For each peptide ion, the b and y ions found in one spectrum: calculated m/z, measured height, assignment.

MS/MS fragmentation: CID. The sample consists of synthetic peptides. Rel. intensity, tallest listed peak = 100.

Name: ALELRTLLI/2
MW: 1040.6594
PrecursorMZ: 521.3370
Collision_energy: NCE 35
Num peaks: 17
185.128 7 b2
245.186 36 y2
314.171 5 b3
358.270 1 y3
399.248 23 b7^2
427.255 5 b4
429.276 9 y7^2
455.790 100 b8^2
459.318 8 y4
485.818 4 y8^2
583.356 12 b5
615.419 10 y5
684.404 6 b6
728.503 15 y6
797.488 96 b7
857.545 29 y7
910.572 69 b8

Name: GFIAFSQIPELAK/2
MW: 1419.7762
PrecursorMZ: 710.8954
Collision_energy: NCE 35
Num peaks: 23
218.150 2 y2
318.181 9 b3
331.234 3 y3
389.218 9 b4
460.277 2 y4
516.790 2 y9^2
536.287 14 b5
552.308 2 y10^2
557.329 100 y5
608.850 8 y11^2
623.319 7 b6
670.413 30 y6
682.385 4 y12^2
751.377 13 b7
798.472 15 y7
864.461 56 b8
885.504 51 y8
961.514 2 b9
1032.572 34 y9
1090.557 3 b10
1103.609 18 y10
1203.641 8 b11
1274.678 10 b12

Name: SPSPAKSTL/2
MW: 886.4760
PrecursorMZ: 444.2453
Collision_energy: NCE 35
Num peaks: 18
132.102 3 y1
185.092 42 b2
233.150 3 y2
272.124 18 b3
284.658 1 b6^2
308.687 24 y6^2
320.182 4 y3
352.203 100 y7^2
369.177 8 b4
378.698 9 b8^2
400.729 30 y8^2
448.277 2 y4
519.314 15 y5
568.309 7 b6
616.366 76 y6
655.341 3 b7
703.398 46 y7
756.389 16 b8

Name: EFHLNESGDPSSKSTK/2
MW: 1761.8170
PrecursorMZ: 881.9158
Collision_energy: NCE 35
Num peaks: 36
335.193 4 y3
414.177 5 b3
425.219 2 y8^2
453.730 1 y9^2
497.246 1 y10^2
515.217 2 b9^2
527.261 6 b4
550.320 4 y5
607.260 6 b11^2
618.789 2 y12^2
637.352 3 y6
641.304 7 b5
675.331 3 y13^2
714.823 3 b13^2
734.404 100 y7
743.860 18 y14^2
758.339 37 b14^2
770.347 7 b6
808.863 12 b15^2
817.394 63 y15^2
849.431 12 y8
857.379 12 b7
906.453 7 y9
914.400 4 b8
993.485 14 y10
1029.427 67 b9
1122.527 5 y11
1126.480 2 b10
1213.512 2 b11
1236.570 15 y12
1300.544 4 b12
1349.654 7 y13
1428.639 3 b13
1515.671 5 b14
1616.719 5 b15
1633.782 2 y15

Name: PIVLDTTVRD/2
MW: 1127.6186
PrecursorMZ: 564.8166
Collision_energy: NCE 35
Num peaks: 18
211.144 28 b2
290.146 5 y2
310.213 27 b3
389.214 3 y3
423.297 13 b4
459.748 2 y8^2
490.262 14 y4
498.298 51 b9^2
516.290 5 y9^2
538.324 26 b5
591.310 24 y5
639.371 10 b6
706.337 46 y6
740.419 2 b7
819.421 55 y7
918.489 100 y8
995.588 3 b9
1031.573 4 y9

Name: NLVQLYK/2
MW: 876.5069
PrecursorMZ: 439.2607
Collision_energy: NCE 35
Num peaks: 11
147.113 3 y1
228.134 26 b2
310.176 5 y2
327.203 12 b3
382.239 4 y6^2
423.260 4 y3
551.319 21 y4
568.345 3 b5
650.387 100 y5
731.409 7 b6
763.471 2 y6

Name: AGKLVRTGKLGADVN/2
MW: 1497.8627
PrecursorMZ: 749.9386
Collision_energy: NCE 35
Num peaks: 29
347.156 2 y3
370.245 7 b4
418.193 2 y4
437.735 1 y9^2
456.293 7 b9^2
469.313 7 b5
512.835 5 b10^2
541.346 4 b11^2
576.864 18 b12^2
588.299 6 y6
621.862 2 y12^2
625.414 22 b6
634.378 91 b13^2
683.912 100 b14^2
685.909 8 y13^2
714.420 6 y14^2
716.394 3 y7
726.462 5 b7
773.415 2 y8
783.484 7 b8
874.463 4 y9
911.578 21 b9
1024.663 19 b10
1030.564 5 y10
1081.684 5 b11
1129.632 5 y11
1152.721 3 b12
1242.716 4 y12
1267.748 2 b13

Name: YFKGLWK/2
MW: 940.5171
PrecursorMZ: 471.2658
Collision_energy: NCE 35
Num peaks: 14
147.113 6 y1
311.139 16 b2
316.200 9 y5^2
333.192 10 y2
389.734 15 y6^2
398.213 2 b6^2
439.234 3 b3
446.276 4 y3
496.255 2 b4
503.298 51 y4
609.340 9 b5
631.393 100 y5
778.461 21 y6
795.419 24 b6